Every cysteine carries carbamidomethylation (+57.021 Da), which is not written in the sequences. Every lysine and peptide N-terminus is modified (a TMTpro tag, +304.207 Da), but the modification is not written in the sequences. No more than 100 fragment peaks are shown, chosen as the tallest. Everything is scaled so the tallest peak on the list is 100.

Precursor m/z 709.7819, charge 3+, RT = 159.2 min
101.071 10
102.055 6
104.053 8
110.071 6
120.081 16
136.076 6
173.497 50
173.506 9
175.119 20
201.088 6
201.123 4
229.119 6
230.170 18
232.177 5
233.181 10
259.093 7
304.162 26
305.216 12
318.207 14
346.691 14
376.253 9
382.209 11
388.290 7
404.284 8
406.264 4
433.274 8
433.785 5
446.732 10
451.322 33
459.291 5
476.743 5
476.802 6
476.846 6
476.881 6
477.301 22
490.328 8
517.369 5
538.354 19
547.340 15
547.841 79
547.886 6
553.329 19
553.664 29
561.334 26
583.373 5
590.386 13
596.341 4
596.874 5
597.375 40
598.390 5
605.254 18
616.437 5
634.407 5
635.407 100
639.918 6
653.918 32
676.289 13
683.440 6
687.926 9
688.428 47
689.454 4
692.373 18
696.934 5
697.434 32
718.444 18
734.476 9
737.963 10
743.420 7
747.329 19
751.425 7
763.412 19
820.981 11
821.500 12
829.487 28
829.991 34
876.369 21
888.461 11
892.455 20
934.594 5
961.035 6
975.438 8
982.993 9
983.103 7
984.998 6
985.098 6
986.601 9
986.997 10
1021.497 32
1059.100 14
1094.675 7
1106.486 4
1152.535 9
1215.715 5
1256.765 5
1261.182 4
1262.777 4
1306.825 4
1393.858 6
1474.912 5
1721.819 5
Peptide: KEIDVISVPSK
P(correct): 99%
Modifications: only the fixed ones
Formula: C78[13C]21H170N16[15N]6O27
Calculated monoisotopic mass: 2126.3132 Da
Intensity explained: 35%
Bond coverage: 9 of 10
Taxon: Mus musculus
Measured neutral mass: 2126.324 Da
Ions assigned:
y(1)	451.322
y(2)	538.354
y(3)	635.407
y(3)^2	318.207
y(4)	734.476
y(6)	934.594
b(2)^2	433.785
b(3)^2	490.328
b(4)	1094.675
b(4)^2	547.841
b(5)^2	597.375
b(6)	1306.825
b(6)^2	653.918
b(7)	1393.858
b(7)^2	697.434
y(6)-NH3^2	459.291
b(7)-H2O^2	688.428
b(8)-H2O	1474.912
b(8)-H2O^2	737.963
imm(E)	102.055
whole tag	305.216

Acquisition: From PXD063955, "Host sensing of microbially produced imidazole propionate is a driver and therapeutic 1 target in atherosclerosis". The sample is from Mus musculus. Protease for the digest: trypsin. Recorded with HCD fragmentation (instrument: Orbitrap Fusion).